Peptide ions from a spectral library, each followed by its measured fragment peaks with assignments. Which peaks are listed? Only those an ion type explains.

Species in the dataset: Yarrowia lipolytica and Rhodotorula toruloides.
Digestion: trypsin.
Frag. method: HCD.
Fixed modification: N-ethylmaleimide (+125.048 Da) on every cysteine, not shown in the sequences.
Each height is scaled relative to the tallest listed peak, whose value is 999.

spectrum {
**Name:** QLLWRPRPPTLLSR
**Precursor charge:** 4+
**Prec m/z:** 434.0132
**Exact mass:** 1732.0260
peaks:
mz 159.091 intens 25 "imm. W"
mz 175.118 intens 32 "y1+"
mz 245.125 intens 26 "y2-NH3+"
mz 262.150 intens 67 "y2+"
mz 375.235 intens 103 "y3+"
mz 398.246 intens 37 "y10+++"
mz 429.511 intens 999 "precursor-H2O++++"
mz 429.760 intens 189 "precursor-NH3++++"
mz 460.273 intens 272 "y11+++"
mz 467.275 intens 35 "b7-NH3++"
mz 488.319 intens 35 "y4+"
mz 497.968 intens 364 "y12+++"
mz 518.816 intens 106 "y9++"
mz 535.663 intens 135 "y13+++"
mz 614.852 intens 98 "b10-NH3++"
mz 671.392 intens 48 "b11-NH3++"
mz 681.391 intens 36 "y11-NH3++"
}
Reliability: 99%

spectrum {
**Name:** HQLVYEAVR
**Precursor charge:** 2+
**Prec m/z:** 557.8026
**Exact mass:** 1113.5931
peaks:
mz 110.070 intens 519 "imm. H"
mz 175.118 intens 104 "y1+"
mz 248.113 intens 74 "b2-H2O+"
mz 249.097 intens 182 "b2-NH3+"
mz 266.124 intens 465 "b2+"
mz 345.224 intens 85 "y3+"
mz 361.198 intens 78 "b3-H2O+"
mz 379.208 intens 105 "b3+"
mz 474.265 intens 64 "y4+"
mz 480.268 intens 114 "y8-H2O++"
mz 548.798 intens 127 "precursor-H2O++"
mz 637.329 intens 233 "y5+"
mz 736.398 intens 314 "y6+"
mz 849.479 intens 999 "y7+"
mz 977.538 intens 635 "y8+"
}
Reliability: 99%

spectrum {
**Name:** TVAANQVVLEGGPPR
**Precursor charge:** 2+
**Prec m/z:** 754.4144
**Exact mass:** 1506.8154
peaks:
mz 173.127 intens 360 "a2+"
mz 201.122 intens 222 "b2+"
mz 243.109 intens 62 "internal NQ"
mz 272.160 intens 252 "b3+"
mz 314.146 intens 56 "internal ANQ"
mz 343.197 intens 90 "b4+"
mz 369.224 intens 134 "y3+"
mz 385.183 intens 57 "internal AANQ"
mz 426.245 intens 50 "y4+"
mz 440.215 intens 43 "b5-NH3+"
mz 483.266 intens 322 "y5+"
mz 567.282 intens 56 "b6-H2O+"
mz 568.273 intens 94 "b6-NH3+"
mz 583.320 intens 54 "y11++"
mz 585.295 intens 62 "b6+"
mz 612.308 intens 266 "y6+"
mz 666.360 intens 93 "b7-H2O+"
mz 667.341 intens 72 "b7-NH3+"
mz 684.367 intens 74 "b7+"
mz 725.393 intens 559 "y7+"
mz 824.461 intens 999 "y8+"
mz 923.530 intens 619 "y9+"
mz 1034.564 intens 46 "y10-NH3+"
mz 1051.588 intens 350 "y10+"
mz 1165.629 intens 484 "y11+"
mz 1307.702 intens 416 "y13+"
}
Reliability: 99%

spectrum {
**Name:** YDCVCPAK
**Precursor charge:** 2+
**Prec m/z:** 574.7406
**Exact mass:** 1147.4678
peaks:
mz 129.101 intens 82 "y1-H2O+"
mz 130.085 intens 73 "y1-NH3+"
mz 136.075 intens 999 "imm. Y"
mz 147.112 intens 98 "y1+"
mz 201.122 intens 46 "y2-NH3+"
mz 251.101 intens 292 "a2+"
mz 279.096 intens 292 "b2+"
mz 315.202 intens 342 "y3+"
mz 397.153 intens 75 "internal CPA"
mz 435.695 intens 74 "y6++"
mz 507.152 intens 101 "b3+"
mz 543.258 intens 356 "y4+"
mz 642.327 intens 151 "y5+"
mz 870.384 intens 781 "y6+"
mz 985.410 intens 810 "y7+"
}
Reliability: 99%

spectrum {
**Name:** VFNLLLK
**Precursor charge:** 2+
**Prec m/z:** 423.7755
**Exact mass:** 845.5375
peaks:
mz 120.080 intens 409 "imm. F"
mz 129.101 intens 49 "y1-H2O+"
mz 130.085 intens 38 "y1-NH3+"
mz 147.111 intens 99 "y1+"
mz 199.179 intens 17 "internal LL-CO"
mz 200.138 intens 48 "internal NL-CO"
mz 219.148 intens 604 "a2+"
mz 227.174 intens 26 "internal LL"
mz 228.133 intens 90 "internal NL"
mz 242.185 intens 22 "y2-H2O+"
mz 247.143 intens 130 "b2+"
mz 260.195 intens 177 "y2+"
mz 262.117 intens 88 "internal FN"
mz 341.217 intens 201 "internal NLL"
mz 361.186 intens 52 "b3+"
mz 373.279 intens 128 "y3+"
mz 374.241 intens 24 "y6++"
mz 375.201 intens 160 "internal FNL"
mz 446.275 intens 11 "a4+"
mz 454.301 intens 49 "internal NLLL"
mz 474.270 intens 21 "b4+"
mz 486.364 intens 99 "y4+"
mz 488.285 intens 94 "internal FNLL"
mz 583.379 intens 62 "y5-NH3+"
mz 600.406 intens 782 "y5+"
mz 730.449 intens 35 "y6-NH3+"
mz 747.474 intens 999 "y6+"
}
Reliability: 99%

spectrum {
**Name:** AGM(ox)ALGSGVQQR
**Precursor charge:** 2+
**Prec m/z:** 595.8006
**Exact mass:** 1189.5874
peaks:
mz 175.118 intens 51 "y1+"
mz 191.085 intens 22 "internal M(ox)A-CO"
mz 205.063 intens 23 "internal GM(ox)"
mz 212.102 intens 24 "b3-CH4SO+"
mz 219.079 intens 46 "internal M(ox)A"
mz 276.100 intens 262 "b3+"
mz 283.139 intens 20 "b4-CH4SO+"
mz 303.177 intens 33 "y2+"
mz 319.143 intens 53 "a4+"
mz 347.137 intens 241 "b4+"
mz 396.222 intens 88 "b5-CH4SO+"
mz 431.236 intens 75 "y3+"
mz 432.228 intens 134 "a5+"
mz 453.249 intens 28 "b6-CH4SO+"
mz 460.223 intens 106 "b5+"
mz 531.776 intens 26 "y10++"
mz 563.798 intens 84 "precursor-CH4SO++"
mz 586.794 intens 21 "precursor-H2O++"
mz 587.325 intens 125 "y5+"
mz 674.358 intens 170 "y6+"
mz 713.376 intens 45 "y7-H2O+"
mz 714.357 intens 44 "y7-NH3+"
mz 731.380 intens 999 "y7+"
mz 844.464 intens 368 "y8+"
mz 915.500 intens 292 "y9+"
}
Reliability: 99%